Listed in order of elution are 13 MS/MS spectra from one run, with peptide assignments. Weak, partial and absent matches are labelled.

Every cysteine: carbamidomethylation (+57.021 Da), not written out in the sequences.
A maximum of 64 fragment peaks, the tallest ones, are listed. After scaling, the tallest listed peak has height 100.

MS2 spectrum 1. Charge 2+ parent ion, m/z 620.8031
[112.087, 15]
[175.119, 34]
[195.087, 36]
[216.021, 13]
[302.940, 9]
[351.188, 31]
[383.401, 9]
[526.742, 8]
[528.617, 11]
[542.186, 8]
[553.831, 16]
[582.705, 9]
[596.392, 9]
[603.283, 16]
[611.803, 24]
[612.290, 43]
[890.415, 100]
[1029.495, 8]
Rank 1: none found

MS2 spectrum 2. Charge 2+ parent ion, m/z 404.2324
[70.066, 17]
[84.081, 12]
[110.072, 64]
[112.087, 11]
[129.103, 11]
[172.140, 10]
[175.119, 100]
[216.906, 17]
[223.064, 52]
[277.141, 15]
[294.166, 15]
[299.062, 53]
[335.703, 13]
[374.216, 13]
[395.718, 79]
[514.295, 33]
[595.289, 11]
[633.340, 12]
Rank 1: unidentified

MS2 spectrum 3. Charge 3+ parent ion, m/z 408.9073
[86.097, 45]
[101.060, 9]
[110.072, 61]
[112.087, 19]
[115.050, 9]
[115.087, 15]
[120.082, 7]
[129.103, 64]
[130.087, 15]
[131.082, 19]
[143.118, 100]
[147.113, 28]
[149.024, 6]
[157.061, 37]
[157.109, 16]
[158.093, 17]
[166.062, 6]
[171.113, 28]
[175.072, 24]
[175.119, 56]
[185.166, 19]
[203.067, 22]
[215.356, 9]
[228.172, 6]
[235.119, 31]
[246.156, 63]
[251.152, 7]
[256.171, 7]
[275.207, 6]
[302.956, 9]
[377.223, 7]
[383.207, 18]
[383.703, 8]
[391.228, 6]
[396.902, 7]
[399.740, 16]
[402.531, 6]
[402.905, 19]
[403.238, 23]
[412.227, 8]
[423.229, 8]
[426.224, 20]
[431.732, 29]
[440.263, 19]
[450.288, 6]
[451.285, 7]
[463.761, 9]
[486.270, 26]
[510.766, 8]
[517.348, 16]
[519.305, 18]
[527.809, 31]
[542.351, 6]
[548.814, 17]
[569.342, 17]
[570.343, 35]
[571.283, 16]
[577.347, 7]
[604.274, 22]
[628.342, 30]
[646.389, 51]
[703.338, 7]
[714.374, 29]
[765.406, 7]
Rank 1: LRSEIDHVKK
P(correct): 70%
Close rivals: none of these (prob. 30%)
Fragment ions: 147.113 (y1), 275.207 (y2), 256.171 (y4 2+), 486.270 (b4), 714.374 (b6), 426.224 (b7 2+), 129.103 (y1-H2O), 130.087 (y1-NH3), 402.905 (precursor-H2O 3+), 403.238 (precursor-NH3 3+), 86.097 (imm L/I), 110.072 (imm H), 112.087 (imm R-NH3)

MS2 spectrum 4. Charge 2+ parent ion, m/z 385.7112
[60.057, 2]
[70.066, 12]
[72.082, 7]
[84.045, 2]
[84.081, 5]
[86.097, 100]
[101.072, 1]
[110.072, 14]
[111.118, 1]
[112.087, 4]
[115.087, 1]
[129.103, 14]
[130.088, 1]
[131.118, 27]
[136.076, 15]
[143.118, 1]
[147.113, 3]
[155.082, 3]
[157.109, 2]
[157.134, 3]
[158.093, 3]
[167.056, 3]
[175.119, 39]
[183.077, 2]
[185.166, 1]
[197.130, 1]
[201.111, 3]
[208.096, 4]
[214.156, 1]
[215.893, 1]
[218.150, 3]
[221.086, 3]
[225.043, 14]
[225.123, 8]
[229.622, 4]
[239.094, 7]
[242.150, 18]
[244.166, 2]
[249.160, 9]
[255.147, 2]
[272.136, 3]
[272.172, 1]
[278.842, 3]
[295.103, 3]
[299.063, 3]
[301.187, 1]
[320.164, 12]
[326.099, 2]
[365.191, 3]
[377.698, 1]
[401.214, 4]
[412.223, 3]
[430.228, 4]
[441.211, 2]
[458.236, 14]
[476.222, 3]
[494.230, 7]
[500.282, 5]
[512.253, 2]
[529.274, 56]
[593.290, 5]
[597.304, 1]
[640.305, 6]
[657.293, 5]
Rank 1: LQAGPER
P(correct): 65%
Close rivals: none of these (prob. 35%)
Fragment ions: 175.119 (y1), 401.214 (y3), 458.236 (y4), 229.622 (y4 2+), 529.274 (y5), 242.150 (b2), 157.109 (y1-H2O), 158.093 (y1-NH3), 441.211 (y4-NH3), 640.305 (y6-NH3), 320.164 (y6-H2O 2+), 225.123 (b2-NH3), 214.156 (a2), 155.082 (internal-GP), 70.066 (imm P), 84.045 (imm E-H2O), 86.097 (imm L/I), 101.072 (imm Q), 112.087 (imm R-NH3)

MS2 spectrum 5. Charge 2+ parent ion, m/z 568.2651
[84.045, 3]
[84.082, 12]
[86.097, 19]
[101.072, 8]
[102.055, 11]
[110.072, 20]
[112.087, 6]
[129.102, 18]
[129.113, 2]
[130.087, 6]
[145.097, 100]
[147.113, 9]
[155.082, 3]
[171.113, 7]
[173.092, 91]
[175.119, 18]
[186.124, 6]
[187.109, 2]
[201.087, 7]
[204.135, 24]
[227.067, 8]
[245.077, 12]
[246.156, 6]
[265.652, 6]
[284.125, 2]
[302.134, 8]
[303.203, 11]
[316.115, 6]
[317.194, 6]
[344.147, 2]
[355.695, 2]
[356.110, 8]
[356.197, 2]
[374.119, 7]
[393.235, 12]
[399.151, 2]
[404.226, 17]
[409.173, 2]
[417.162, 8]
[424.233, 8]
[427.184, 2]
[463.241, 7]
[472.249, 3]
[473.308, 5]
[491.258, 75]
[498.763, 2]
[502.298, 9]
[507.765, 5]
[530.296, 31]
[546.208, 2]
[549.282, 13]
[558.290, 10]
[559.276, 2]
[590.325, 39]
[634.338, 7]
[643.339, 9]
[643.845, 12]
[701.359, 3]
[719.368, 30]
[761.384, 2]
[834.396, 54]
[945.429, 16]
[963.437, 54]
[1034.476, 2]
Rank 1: unknown

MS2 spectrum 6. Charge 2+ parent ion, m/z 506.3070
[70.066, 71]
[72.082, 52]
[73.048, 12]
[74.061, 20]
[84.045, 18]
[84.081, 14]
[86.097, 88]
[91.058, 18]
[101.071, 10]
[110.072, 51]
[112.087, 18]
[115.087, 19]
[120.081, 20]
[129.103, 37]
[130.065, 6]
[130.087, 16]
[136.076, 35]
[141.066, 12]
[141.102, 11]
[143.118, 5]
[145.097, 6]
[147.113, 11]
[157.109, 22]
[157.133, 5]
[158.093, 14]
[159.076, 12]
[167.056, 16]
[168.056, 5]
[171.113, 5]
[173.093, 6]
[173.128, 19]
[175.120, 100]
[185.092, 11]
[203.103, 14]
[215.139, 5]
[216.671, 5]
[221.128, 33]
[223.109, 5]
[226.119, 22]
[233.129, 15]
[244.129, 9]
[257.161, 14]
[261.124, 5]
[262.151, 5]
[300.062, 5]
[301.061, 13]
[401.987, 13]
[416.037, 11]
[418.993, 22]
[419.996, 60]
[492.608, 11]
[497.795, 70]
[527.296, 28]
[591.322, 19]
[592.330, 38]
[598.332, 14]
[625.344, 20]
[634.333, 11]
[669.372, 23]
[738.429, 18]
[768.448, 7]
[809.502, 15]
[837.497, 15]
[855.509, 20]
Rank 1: RGPSGGLIVR
P(correct): 75%
Close rivals: none of these (prob. 25%)
Fragment ions: 175.120 (y1), 855.509 (y9), 625.344 (b7), 738.429 (b8), 837.497 (b9), 157.109 (y1-H2O), 158.093 (y1-NH3), 257.161 (y2-NH3), 809.502 (a9), 497.795 (precursor-NH3 2+), 70.066 (imm P), 72.082 (imm V), 86.097 (imm L/I), 112.087 (imm R-NH3)

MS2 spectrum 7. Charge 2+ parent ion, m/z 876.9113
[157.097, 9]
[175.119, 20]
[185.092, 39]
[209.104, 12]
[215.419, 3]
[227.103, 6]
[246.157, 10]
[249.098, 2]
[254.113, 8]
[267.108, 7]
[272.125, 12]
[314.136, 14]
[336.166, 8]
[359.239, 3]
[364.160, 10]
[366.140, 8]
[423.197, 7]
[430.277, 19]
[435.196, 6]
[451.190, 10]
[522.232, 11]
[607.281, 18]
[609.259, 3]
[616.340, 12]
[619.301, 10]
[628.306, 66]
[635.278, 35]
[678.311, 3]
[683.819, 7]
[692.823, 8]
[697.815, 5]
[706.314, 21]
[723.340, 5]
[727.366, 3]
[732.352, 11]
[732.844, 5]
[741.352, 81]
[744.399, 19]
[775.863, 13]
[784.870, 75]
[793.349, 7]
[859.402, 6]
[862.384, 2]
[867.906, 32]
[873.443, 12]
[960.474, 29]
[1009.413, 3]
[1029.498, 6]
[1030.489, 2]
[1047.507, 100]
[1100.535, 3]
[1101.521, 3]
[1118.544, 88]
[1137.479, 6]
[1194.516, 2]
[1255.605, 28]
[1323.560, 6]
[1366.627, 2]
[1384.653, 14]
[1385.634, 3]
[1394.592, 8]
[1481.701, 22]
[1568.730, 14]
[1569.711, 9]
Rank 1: unidentified

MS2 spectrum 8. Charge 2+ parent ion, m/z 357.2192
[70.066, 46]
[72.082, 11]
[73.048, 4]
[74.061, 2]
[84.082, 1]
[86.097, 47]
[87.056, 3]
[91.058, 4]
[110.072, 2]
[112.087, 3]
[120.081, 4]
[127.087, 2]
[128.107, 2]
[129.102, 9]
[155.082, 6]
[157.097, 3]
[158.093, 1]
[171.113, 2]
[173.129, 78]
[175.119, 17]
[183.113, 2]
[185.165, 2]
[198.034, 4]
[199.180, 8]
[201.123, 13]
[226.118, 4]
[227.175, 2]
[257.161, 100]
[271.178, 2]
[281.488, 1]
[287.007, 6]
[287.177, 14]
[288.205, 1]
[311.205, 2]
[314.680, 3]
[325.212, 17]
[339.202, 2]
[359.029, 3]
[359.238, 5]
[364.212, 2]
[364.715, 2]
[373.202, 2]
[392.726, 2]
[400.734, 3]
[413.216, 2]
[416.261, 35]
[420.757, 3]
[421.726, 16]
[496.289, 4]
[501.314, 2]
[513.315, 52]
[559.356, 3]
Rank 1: SLPGAIR
P(correct): 90%
Close rivals: none
Fragment ions: 175.119 (y1), 288.205 (y2), 359.238 (y3), 416.261 (y4), 513.315 (y5), 257.161 (y5 2+), 201.123 (b2), 158.093 (y1-NH3), 271.178 (y2-NH3), 496.289 (y5-NH3), 183.113 (b2-H2O), 173.129 (a2), 127.087 (internal-PG-CO), 155.082 (internal-PG), 226.118 (internal-PGA), 339.202 (internal-LPGA), 70.066 (imm P), 86.097 (imm L/I), 112.087 (imm R-NH3)

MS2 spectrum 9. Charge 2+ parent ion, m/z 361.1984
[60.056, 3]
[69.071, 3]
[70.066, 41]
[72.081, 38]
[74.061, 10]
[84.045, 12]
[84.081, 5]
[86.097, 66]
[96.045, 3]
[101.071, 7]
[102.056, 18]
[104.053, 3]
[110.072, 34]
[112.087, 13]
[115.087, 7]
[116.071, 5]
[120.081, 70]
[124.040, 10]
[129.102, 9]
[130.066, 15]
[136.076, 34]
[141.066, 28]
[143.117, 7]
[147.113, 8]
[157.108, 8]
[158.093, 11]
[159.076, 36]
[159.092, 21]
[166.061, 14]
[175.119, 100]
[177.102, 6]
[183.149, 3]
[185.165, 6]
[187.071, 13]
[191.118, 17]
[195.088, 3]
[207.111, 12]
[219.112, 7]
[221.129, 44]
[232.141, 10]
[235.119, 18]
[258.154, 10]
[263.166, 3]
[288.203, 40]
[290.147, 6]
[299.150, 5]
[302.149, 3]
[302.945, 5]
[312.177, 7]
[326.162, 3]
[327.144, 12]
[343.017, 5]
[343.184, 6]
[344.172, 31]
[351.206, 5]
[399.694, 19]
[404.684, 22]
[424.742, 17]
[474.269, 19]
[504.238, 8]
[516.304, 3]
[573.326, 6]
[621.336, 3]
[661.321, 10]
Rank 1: unidentified

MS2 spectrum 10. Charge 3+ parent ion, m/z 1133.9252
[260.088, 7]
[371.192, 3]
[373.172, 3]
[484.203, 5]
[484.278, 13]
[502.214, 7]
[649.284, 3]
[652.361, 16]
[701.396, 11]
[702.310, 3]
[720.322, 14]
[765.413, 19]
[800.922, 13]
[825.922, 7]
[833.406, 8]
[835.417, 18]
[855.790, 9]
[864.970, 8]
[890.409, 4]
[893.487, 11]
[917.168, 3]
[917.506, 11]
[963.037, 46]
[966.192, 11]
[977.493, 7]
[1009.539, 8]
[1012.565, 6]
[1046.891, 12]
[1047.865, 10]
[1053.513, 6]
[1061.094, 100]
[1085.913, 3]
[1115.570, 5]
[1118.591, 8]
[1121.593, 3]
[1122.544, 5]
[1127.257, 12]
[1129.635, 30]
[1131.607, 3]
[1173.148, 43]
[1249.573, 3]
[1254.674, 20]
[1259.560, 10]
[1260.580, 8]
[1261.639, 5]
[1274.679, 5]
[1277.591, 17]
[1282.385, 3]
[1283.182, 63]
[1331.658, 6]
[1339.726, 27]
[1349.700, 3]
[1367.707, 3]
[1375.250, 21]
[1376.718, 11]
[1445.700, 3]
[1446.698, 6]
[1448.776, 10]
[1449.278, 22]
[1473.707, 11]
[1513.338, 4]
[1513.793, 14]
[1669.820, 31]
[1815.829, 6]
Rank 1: no confident match

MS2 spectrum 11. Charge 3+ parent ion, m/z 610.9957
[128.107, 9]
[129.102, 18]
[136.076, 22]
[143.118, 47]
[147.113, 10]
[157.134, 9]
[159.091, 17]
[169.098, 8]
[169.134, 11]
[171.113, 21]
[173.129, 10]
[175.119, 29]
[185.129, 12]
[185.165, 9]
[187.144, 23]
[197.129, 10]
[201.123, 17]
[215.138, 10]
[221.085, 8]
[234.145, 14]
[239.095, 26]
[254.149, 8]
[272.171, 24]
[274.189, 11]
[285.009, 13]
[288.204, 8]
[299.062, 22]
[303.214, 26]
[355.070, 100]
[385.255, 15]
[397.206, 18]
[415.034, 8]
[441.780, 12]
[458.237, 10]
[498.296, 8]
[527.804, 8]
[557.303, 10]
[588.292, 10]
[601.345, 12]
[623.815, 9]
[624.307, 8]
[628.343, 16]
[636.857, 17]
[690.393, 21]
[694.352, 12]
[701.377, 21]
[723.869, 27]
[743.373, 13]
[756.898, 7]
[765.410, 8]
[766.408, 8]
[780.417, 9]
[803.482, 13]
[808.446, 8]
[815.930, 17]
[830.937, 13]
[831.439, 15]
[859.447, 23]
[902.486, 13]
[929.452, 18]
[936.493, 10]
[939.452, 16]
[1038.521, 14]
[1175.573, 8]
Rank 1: ISTQEAFGDLLRDLPR
P(correct): 99%
Close rivals: none
Fragment ions: 175.119 (y1), 272.171 (y2), 385.255 (y3), 441.780 (y7 2+), 527.804 (y9 2+), 636.857 (y11 2+), 701.377 (y12 2+), 765.410 (y13 2+), 815.930 (y14 2+), 859.447 (y15 2+), 201.123 (b2), 723.869 (b13 2+), 628.343 (y11-NH3 2+), 756.898 (y13-NH3 2+), 173.129 (a2)

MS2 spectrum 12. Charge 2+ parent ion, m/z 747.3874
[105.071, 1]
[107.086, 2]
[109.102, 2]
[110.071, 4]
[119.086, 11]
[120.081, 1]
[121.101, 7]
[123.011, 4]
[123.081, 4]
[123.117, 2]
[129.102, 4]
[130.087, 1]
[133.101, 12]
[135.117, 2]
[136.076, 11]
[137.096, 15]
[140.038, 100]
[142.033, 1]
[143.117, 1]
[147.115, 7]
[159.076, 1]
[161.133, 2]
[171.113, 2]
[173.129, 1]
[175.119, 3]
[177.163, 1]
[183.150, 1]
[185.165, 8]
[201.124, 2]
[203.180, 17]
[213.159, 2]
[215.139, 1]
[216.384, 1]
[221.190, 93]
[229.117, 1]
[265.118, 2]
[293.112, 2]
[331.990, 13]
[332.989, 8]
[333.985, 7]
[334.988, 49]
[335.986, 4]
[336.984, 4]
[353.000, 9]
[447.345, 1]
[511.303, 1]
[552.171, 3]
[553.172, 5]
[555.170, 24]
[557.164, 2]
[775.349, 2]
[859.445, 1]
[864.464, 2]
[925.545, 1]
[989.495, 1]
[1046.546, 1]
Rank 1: none found

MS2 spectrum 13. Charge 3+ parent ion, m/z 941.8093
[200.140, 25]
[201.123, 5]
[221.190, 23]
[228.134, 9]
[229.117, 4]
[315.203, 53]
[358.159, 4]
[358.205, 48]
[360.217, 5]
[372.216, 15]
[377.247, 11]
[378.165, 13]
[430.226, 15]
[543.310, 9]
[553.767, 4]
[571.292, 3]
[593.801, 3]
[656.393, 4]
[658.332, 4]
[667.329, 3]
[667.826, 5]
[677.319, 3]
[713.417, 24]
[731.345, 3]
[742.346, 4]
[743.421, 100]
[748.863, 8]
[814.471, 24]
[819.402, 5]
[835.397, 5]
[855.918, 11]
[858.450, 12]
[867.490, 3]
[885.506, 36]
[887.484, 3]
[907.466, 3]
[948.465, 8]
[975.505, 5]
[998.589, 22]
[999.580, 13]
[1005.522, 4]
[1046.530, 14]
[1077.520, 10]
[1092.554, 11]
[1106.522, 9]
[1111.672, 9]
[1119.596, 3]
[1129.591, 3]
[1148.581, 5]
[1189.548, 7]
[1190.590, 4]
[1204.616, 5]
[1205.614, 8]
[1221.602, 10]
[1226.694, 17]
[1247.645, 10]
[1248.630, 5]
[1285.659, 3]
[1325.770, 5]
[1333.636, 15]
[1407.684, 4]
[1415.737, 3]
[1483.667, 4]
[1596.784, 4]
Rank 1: VGKEGVVTVEESNTFGLELELTEGMR
P(correct): 60%
Close rivals: SATTDLEATLEGLLSVESFDPPAGFVR as its M+1 isotope (prob. 20%); none of these (prob. 20%)
Fragment ions, taking the likeliest candidate: 835.397 (y7), 948.465 (y8), 1077.520 (y9), 1190.590 (y10), 1247.645 (y11), 1205.614 (y22 2+)

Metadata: Sampled organism(s): Frankia alni ACN14a. Proteomic profiling of the nitrogen-fixing actinobacterium Frankia alni ACN14a to define proteins involved in its molecular dialogue with its actinorhizal plant host. Experimental condition: strain: ACN14a. The proteins had been digested by trypsin. Measured on Q Exactive.